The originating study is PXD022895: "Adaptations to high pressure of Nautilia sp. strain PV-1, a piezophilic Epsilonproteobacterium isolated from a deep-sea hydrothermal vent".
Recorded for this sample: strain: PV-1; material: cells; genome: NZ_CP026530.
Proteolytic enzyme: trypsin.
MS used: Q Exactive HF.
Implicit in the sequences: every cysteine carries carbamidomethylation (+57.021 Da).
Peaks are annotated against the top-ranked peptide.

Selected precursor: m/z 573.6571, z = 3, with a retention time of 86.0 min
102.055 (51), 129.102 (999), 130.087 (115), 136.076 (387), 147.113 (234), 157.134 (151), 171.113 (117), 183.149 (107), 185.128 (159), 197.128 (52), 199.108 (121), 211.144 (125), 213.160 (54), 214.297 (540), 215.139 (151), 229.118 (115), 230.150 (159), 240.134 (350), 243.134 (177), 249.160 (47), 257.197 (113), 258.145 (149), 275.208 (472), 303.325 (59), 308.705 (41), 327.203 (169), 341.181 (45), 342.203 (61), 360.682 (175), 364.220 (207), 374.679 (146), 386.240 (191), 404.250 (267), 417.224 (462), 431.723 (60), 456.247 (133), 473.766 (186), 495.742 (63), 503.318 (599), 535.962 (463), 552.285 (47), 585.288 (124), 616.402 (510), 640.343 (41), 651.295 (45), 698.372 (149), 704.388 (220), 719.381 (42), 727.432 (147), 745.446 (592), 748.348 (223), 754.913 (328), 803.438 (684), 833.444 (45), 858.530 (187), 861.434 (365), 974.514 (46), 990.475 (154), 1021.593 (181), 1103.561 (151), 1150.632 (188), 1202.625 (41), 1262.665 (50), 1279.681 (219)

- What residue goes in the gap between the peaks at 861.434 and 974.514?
  Gap of 113.080 observed, consistent with residue mass 113.084 for leucine or isoleucine (L/I).

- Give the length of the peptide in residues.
  It contains 14 residues.

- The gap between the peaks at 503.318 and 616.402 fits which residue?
  Gap 113.084: leucine or isoleucine (L/I), residue mass 113.084.

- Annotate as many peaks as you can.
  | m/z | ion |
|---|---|
| 147.113 | y1 |
| 275.208 | y2 |
| 404.250 | y3 |
| 503.318 | y4 |
| 616.402 | y5 |
| 308.705 | y5++ |
| 745.446 | y6 |
| 858.530 | y7 |
| 1021.593 | y8 |
| 1150.632 | y9 |
| 1279.681 | y10 |
| 640.343 | y10++ |
| 704.388 | y11++ |
| 754.913 | y12++ |
| 803.438 | y13++ |
| 535.962 | y13+++ |
| 211.144 | b2 |
| 698.372 | b6 |
| 861.434 | b7 |
| 974.514 | b8 |
| 1103.561 | b9 |
| 552.285 | b9++ |
| 129.102 | y1-H2O |
| 130.087 | y1-NH3 |
| 257.197 | y2-H2O |
| 386.240 | y3-H2O |
| 727.432 | y6-H2O |
| 364.220 | y6-H2O++ |
| 183.149 | a2 |
| 833.444 | a7 |
| 171.113 | PT-CO internal |
| 199.108 | PT internal |
| 213.160 | IV internal |
| 215.139 | LE-CO internal |
| 229.118 | VE internal |
| 230.150 | TK internal |
| 240.134 | KE-H2O internal |
| 243.134 | LE internal |
| 258.145 | KE internal |
| 327.203 | PTK internal |
| 342.203 | EIV internal |
| 456.247 | PTKE internal |
| 585.288 | PTKEE internal |
| 748.348 | PTKEEY internal |
| 102.055 | immonium E |
| 136.076 | immonium Y |

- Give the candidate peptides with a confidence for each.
  IPTKEEYLEIVEKK 99%